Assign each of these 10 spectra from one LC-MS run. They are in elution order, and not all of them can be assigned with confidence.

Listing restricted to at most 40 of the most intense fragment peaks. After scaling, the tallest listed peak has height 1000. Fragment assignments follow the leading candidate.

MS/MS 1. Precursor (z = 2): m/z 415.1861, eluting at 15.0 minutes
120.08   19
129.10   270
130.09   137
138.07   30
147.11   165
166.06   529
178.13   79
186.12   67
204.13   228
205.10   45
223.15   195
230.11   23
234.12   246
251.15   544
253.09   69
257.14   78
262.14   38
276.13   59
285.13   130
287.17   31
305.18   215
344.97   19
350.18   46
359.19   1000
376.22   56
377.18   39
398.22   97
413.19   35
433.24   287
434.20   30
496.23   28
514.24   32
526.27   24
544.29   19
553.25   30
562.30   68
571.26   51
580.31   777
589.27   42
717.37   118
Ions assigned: -
Top candidate: unknown
Measured neutral mass: 828.358 Da

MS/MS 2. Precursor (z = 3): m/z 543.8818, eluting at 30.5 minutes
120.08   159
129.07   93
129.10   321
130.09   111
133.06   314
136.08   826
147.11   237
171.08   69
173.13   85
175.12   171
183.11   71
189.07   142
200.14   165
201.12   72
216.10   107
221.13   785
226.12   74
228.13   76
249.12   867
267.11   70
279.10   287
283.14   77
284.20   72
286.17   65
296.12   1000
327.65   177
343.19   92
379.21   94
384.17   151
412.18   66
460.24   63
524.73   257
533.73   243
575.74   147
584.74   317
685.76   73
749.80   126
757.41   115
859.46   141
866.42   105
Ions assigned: y1-H2O+ at 129.10; y11++ at 584.74; y1+ at 147.11; y2-H2O+ at 200.14; y11-H2O++ at 575.74; b2+ at 189.07; y15++ at 749.80; y1-NH3+ at 130.09; y2-NH3+ at 201.12
Top candidate: MGASDPSDSSDPQVAK and a calcium ion in place of two protons (+37.947 Da), position not fixed by the fragments, possible, 40%
Measured neutral mass: 1628.624 Da

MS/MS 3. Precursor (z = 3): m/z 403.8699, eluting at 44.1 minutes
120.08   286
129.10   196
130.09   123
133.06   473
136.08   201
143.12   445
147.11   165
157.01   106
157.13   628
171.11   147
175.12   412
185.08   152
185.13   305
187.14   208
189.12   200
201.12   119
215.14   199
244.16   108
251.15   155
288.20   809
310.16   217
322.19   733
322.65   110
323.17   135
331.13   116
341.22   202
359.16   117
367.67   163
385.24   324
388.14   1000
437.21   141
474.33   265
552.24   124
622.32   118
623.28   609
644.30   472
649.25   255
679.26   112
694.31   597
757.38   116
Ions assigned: y5+ at 644.30; y1+ at 175.12; y6+ at 757.38; y5++ at 322.65
Top candidate: MALHIPEENR, possible, 50%
Measured neutral mass: 1208.588 Da

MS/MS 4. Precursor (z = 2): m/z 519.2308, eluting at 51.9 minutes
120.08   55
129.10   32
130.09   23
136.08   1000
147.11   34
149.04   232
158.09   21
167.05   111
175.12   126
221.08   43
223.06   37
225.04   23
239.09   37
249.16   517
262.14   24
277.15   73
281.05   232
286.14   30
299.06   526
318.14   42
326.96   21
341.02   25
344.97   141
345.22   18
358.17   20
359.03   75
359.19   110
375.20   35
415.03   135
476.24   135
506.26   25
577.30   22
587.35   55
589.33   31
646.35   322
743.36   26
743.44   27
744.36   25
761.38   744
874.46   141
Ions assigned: y3+ at 359.19; immonium F at 120.08; a3+ at 318.14; y1+ at 147.11; y1-H2O+ at 129.10; y4+ at 506.26; y2+ at 262.14; y1-NH3+ at 130.09; y5+ at 577.30
Top candidate: TN[-17.0265]FDAFPDK, unlikely, 35%
Measured neutral mass: 1036.447 Da

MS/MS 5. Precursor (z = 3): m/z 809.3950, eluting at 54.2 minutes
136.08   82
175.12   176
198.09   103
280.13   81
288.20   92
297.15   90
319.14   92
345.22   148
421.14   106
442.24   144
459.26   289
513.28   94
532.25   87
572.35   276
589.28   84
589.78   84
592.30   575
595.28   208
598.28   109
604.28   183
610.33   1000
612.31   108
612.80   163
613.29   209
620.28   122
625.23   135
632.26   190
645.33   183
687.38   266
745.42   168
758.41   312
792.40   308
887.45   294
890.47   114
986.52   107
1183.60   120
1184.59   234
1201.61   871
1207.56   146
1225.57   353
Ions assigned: -
Top candidate: no confident match
Measured neutral mass: 2425.163 Da

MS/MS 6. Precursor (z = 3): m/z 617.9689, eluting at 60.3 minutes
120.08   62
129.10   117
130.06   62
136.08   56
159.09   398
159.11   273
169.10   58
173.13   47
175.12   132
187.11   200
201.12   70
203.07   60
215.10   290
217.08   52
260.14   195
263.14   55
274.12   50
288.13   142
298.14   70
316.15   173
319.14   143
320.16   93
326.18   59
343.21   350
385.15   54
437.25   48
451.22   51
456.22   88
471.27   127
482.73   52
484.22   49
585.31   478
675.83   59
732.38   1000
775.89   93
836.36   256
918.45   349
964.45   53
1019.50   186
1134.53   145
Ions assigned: y13++ at 732.38; immonium W at 159.09; y8+ at 836.36; y1+ at 175.12; y14++ at 775.89; b2+ at 203.07; y12++ at 675.83; y9+ at 964.45; y9++ at 482.73
Top candidate: DSVSLSWLKPEHD[-18.0106]GGSR, unlikely, 25%; else DSVSLSWLKPEHDGGS[-18.0106]R, unlikely, 5%; else DSVSLSWLKPE[-18.0106]HDGGSR, unlikely, 5%
The fragments leave the site open.
Measured neutral mass: 1850.885 Da

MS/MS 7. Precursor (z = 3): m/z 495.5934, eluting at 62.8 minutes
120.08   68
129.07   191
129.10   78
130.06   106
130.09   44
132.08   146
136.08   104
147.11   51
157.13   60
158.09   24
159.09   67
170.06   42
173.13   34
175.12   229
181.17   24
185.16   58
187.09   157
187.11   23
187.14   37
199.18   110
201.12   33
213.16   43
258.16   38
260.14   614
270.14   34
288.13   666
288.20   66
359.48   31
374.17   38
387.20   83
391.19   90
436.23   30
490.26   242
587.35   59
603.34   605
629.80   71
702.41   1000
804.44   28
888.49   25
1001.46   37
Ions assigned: a2+ at 199.18; immonium Y at 136.08; y1-H2O+ at 129.10; y11++ at 629.80; y1+ at 147.11; y1-NH3+ at 130.09; y8+ at 1001.46; y4++ at 270.14
Top candidate: LLGSID[-18.0106]IDHTQYK, unlikely, 15%; else LLGSIDID[-18.0106]HTQYK, unlikely, 15%
The fragments leave the site open.
Measured neutral mass: 1483.758 Da

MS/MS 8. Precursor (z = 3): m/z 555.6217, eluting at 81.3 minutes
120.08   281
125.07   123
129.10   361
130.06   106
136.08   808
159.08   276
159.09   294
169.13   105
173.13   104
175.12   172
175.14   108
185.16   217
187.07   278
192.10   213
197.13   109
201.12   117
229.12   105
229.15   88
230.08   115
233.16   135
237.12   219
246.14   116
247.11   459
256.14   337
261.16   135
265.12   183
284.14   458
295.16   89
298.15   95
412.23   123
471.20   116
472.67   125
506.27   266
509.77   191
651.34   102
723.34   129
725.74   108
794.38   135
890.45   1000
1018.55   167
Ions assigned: y7+ at 890.45; immonium Y at 136.08; b2-H2O+ at 247.11; PW internal at 284.14; PW-CO internal at 256.14; immonium W at 159.09; y4+ at 506.27; a2+ at 237.12; y8++ at 509.77; b2+ at 265.12; y1+ at 175.12; y8+ at 1018.55; PWK internal at 412.23; TV internal at 201.12; VP internal at 197.13; VP-CO internal at 169.13; TV-CO internal at 173.13; y10++ at 651.34
Top candidate: YTVPWKPTWPAYR, confident, 99%
Modifications: none
Molecular formula: C83H113N19O18
Theoretical neutral mass: 1663.8511 Da
Mass error: -4.7 ppm
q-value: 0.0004
Measured neutral mass: 1663.843 Da

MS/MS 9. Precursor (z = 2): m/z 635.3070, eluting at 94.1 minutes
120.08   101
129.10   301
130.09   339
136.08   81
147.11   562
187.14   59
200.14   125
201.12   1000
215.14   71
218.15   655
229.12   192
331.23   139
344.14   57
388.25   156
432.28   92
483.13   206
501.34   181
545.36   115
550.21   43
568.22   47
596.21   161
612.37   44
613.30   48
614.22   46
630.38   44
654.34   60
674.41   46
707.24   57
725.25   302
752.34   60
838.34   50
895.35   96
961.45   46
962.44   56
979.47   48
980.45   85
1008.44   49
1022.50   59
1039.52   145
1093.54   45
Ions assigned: a2+ at 201.12; y2+ at 218.15; y1+ at 147.11; y1-NH3+ at 130.09; b6+ at 725.25; y1-H2O+ at 129.10; b4+ at 483.13; b2+ at 229.12; b5+ at 596.21; y3+ at 331.23; y2-H2O+ at 200.14; y5+ at 545.36; y4+ at 432.28; LT internal at 215.14; LT-CO internal at 187.14; b3+ at 344.14; b6-H2O+ at 707.24; b7+ at 838.34; a5+ at 568.22; y6+ at 674.41
Top candidate: DIDDLELTLAK plus an aluminium ion in place of three protons (+23.958 Da), site not determined, probable, 90%
Measured neutral mass: 1268.599 Da

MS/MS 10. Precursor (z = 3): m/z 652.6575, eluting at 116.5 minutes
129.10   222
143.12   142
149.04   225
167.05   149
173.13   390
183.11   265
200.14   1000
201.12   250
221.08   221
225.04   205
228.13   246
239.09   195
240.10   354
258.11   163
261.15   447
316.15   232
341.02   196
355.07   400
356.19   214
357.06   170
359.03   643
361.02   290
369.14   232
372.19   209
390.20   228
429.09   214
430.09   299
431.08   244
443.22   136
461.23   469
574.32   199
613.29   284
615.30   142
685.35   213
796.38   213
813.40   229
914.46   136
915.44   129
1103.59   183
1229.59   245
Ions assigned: a2+ at 200.14; y5+ at 461.23; y3+ at 261.15; AEG-H2O internal at 240.10; b5+ at 613.29; b2+ at 228.13; ISD internal at 316.15; b7+ at 813.40; y4+ at 390.20; y1-H2O+ at 129.10; b3+ at 356.19; y7+ at 685.35; b7-NH3+ at 796.38; y4-H2O+ at 372.19; y6+ at 574.32; AEG internal at 258.11; y5-H2O+ at 443.22; y9+ at 915.44
Top candidate: NLQQEISDLTEQ[-17.0265]IAEGGK, likely, 75%
Measured neutral mass: 1954.951 Da

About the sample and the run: The sample under study is from Mus musculus. Peptides were generated by digestion with trypsin. Acquisition details: instrument Q Exactive HF, fragmentation HCD.